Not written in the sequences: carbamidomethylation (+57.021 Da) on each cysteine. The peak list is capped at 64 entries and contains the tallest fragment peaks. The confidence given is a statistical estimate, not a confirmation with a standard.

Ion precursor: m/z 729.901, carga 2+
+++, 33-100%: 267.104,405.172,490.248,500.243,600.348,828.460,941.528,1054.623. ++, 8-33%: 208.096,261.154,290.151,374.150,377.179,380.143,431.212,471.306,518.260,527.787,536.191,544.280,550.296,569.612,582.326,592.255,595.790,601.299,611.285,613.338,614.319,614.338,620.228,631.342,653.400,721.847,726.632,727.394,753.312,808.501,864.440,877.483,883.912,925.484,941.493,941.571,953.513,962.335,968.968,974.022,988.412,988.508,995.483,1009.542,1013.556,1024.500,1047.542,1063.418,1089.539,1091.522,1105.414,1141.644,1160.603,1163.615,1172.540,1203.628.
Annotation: 261.154 y3, 828.460 y8, 941.528 y9, 1054.623 y10, 1141.644 y11, 405.172 b4, 518.260 b5, 631.342 b6, 988.508 b9, 582.326 y6-NH3, 500.243 b5-H2O, 613.338 b6-H2O, 290.151 a3, 377.179 a4
Assignment: GPYSLITQQPLGGK (0.90)
Molecular formula: C66H107N17O20
Calculated mass: 1457.7878 Da
Share of listed intensity explained: 34%
Protein: DNA-directed RNA polymerase subunit beta (rpoB, A5FIJ3)
Location: 1178-1191
Species: Flavobacterium johnsoniae

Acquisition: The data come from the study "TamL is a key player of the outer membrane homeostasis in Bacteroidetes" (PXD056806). Sampled organism(s): Flavobacterium johnsoniae. Sample conditions: medium: CYE medium. Digestion protease: trypsin. What were the spectra measured on? timsTOF Pro.